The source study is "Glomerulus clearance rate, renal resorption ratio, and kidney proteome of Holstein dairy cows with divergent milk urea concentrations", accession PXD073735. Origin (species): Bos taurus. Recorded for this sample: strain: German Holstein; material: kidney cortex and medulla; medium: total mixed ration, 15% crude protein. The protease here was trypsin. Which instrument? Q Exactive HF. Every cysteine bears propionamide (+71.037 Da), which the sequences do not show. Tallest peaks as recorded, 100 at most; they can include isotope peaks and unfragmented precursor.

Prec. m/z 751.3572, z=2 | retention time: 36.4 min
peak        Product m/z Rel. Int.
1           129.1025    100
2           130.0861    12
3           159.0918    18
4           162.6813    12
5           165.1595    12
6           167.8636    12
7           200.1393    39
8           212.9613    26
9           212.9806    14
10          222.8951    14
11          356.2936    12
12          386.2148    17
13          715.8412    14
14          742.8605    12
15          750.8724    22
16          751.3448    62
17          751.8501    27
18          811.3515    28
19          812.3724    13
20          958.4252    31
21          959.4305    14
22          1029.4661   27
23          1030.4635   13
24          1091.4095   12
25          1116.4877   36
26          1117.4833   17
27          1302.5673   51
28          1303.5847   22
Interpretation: AKWSAFYEEQSR
Confidence: very strong, 99%
Other candidates: none
Mods: none
Elemental formula: C68H96N18O21
Calculated mass: 1500.6997 Da
Error: +0.1 ppm
Intensity explained: 44%
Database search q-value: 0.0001
Organism: Bos taurus
Measured neutral mass: 1500.700 Da
Residues the ladder does not order: Y7-R12
Marked peaks: 811.3515 y6, 958.4252 y7, 1029.4661 y8, 1116.4877 y9, 1302.5673 y10, 715.8412 y11^2+, 200.1393 b2, 386.2148 b3, 159.0918 immonium W, 959.4305 y7 isotope, 1030.4635 y8 isotope, 1117.4833 y9 isotope